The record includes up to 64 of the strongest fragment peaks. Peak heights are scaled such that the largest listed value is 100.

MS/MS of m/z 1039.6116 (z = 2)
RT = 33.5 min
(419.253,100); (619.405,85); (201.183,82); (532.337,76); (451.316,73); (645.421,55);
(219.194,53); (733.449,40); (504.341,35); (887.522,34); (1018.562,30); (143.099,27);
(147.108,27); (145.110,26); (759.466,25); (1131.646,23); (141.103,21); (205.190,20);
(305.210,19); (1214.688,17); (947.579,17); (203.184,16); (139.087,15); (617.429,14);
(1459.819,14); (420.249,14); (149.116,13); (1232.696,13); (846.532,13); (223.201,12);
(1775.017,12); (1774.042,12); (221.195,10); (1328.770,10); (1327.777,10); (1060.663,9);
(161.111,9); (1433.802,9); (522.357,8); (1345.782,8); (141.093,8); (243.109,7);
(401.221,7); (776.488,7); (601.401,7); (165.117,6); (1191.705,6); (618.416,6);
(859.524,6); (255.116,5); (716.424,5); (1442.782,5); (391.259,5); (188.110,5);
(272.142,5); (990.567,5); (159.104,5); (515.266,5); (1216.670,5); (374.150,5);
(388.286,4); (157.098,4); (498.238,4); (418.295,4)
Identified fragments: y1 = 451.316; y2 = 522.357; y3 = 619.405; y4 = 733.449; y5 = 846.532; y6 = 947.579; y7 = 1060.663; y8 = 1191.705; y10 = 1433.802; b1 = 419.253; b2 = 532.337; b3 = 645.421; b4 = 759.466; b5 = 887.522; b6 = 1018.562; b7 = 1131.646; b8 = 1232.696; b9 = 1345.782; b10 = 1459.819; y4-NH3 = 716.424; b8-H2O = 1214.688; b9-H2O = 1327.777; b10-NH3 = 1442.782; a1 = 391.259; a2 = 504.341; a3 = 617.429; a5 = 859.524; a6 = 990.567; NQ internal = 243.109; NQM internal = 374.150; cleaved tag = 305.210; b9-H2O isotope = 1328.770
Assignment: (+304.21)-NLINQMLTINPAK(+304.21) - 0.99
Mods: an iTRAQ 8-plex tag on the N-terminus and an iTRAQ 8-plex tag on K13
Molecular formula: C78[13C]14H160N24[15N]2O25S
Calculated mass: 2077.2179 Da
Bond coverage: 12 of 12
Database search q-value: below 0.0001
Observed mass: 2077.209 Da

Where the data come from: The sample analysed here came from Acanthochromis polyacanthus. The sample: material: whole brain; time: juvenile, 5 weeks old; extract: protein, tryptic peptides, SCX fractionated; mixed channels: control and elevated CO2 (short-term, long-term, inter-generational) for sensitive and tolerant parental phenotypes. Digestion enzyme: trypsin. Measured on Q Exactive HF.